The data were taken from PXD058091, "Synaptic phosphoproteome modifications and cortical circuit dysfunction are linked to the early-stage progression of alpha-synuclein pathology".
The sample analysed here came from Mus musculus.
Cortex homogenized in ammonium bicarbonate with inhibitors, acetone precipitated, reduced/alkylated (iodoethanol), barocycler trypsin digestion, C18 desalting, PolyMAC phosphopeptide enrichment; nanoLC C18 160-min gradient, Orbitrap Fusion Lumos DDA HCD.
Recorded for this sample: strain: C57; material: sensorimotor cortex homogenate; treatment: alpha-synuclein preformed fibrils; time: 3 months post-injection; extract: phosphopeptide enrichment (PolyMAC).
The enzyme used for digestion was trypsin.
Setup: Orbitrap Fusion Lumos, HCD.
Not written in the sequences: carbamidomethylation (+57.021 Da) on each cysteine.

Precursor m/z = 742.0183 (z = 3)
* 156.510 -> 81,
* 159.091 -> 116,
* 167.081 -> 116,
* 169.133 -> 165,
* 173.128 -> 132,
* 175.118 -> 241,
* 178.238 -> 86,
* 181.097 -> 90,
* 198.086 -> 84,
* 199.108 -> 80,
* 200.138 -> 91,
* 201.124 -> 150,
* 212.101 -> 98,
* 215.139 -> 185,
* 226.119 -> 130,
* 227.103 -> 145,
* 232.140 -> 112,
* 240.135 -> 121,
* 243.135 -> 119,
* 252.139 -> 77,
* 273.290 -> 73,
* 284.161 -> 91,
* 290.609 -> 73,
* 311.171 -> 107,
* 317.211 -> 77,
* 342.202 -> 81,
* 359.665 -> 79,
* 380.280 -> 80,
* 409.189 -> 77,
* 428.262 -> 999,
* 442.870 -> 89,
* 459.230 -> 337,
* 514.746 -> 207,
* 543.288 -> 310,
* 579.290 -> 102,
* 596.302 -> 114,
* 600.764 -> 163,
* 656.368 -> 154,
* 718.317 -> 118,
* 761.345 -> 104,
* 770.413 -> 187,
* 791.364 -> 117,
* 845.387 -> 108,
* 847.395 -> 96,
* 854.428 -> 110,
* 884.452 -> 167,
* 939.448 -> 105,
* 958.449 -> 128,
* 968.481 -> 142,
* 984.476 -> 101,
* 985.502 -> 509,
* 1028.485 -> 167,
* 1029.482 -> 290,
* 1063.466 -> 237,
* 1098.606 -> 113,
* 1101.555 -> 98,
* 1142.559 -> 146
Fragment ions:
175.118: y1
200.138: b2
215.139: int(TL)
232.140: y2
359.665: b7^2+
428.262: y4
514.746: b10-H3PO4^2+
543.288: y5
656.368: y6
718.317: b7
770.413: y7
884.452: y8
968.481: y9-NH3
985.502: y9
1028.485: b10-H3PO4
Call: KACADATLS(ph)QITNNIDPVGR
Confidence in the match: 95%
Mass error: -1.1 ppm
Cleavages seen: 10 of 19
Protein: Guanine nucleotide-binding protein G(I)/G(S)/G(T) subunit beta-1 (Gnb1, P62874)
Species: Mus musculus
Precursor neutral mass: 2223.033 Da
Stretches of unproven order: K1-A2, C3-T7, L8-I11, P17-V18